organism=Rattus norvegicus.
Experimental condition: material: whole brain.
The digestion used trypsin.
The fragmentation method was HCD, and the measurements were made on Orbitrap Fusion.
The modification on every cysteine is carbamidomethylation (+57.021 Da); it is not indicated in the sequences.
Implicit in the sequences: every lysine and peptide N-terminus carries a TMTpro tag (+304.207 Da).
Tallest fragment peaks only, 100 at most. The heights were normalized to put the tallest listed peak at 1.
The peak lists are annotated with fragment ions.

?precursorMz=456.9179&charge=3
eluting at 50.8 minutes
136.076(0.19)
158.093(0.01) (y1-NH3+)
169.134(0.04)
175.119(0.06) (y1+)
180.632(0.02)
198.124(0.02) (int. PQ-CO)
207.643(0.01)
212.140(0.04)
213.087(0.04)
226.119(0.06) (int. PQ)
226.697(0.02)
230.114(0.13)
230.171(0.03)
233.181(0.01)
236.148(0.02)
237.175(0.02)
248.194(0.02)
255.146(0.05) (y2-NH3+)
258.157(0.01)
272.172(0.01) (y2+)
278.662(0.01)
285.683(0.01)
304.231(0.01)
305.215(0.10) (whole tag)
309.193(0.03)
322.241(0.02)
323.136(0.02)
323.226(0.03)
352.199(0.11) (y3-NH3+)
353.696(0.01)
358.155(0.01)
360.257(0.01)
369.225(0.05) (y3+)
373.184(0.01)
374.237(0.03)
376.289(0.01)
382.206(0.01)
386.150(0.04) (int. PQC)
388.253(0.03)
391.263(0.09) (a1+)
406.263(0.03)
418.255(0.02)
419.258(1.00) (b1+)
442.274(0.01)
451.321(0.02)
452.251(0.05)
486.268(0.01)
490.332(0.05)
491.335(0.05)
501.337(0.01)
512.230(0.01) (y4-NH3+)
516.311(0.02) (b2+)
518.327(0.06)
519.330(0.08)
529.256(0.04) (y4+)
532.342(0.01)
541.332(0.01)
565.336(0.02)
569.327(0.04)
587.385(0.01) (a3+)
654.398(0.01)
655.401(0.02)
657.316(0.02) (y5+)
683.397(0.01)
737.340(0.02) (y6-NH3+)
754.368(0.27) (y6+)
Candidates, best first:
* NPVPQCPPR: 0.99
Formula: C53[13C]7H98N16[15N]2O16S; Theoretical neutral mass: 1367.7304 Da; Precursor error: +1.0 ppm; Matched intensity: 59%; Protein match: Ryanodine receptor 2 (Ryr2, B0LPN4); Taxon: Rattus norvegicus; Observed mass: 1367.732 Da; Residues whose order the peaks leave open: none